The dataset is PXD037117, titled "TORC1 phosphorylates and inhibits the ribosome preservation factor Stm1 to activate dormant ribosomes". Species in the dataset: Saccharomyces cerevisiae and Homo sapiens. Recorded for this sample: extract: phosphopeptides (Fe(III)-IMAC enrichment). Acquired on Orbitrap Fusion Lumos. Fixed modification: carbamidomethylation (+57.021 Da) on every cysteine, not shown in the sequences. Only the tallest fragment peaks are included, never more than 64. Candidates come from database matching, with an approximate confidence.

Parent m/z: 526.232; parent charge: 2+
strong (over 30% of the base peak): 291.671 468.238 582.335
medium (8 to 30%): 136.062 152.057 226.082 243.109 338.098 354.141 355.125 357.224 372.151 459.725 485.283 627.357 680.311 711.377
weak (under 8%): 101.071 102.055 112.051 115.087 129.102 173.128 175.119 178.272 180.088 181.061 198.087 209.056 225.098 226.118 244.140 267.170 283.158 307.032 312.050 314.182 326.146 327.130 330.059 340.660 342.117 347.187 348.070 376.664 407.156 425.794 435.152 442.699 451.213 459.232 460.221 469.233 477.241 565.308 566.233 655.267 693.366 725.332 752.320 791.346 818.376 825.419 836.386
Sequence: QNEPQIS(ph)R, 99%
Molecular formula: C39H67N14O18P; Monoisotopic mass: 1050.4495 Da; Explained intensity: 69%; Backbone bonds with an ion: 4 of 7; Neutral mass: 1050.449 Da; Order taken from the database: Q1-N2, P4-I6
Interpreted peaks: [(175.119, "y1 +R"), (342.117, "y2 +S(ph)"), (680.311, "y5 +PQI"), (340.660, "y5++"), (243.109, "b2 +QN"), (372.151, "b3 +E"), (244.140, "y2-H3PO4"), (357.224, "y3-H3PO4"), (485.283, "y4-H3PO4"), (566.233, "y4-NH3"), (582.335, "y5-H3PO4"), (291.671, "y5-H3PO4++"), (711.377, "y6-H3PO4"), (791.346, "y6-H2O"), (825.419, "y7-H3PO4"), (225.098, "b2-H2O"), (226.082, "b2-NH3"), (354.141, "b3-H2O"), (355.125, "b3-NH3"), (101.071, "a1"), (477.241, "precursor-H3PO4++"), (226.118, "PQ internal"), (468.238, "EPQI internal"), (102.055, "imm. E"), (469.233, "EPQI internal iso1")]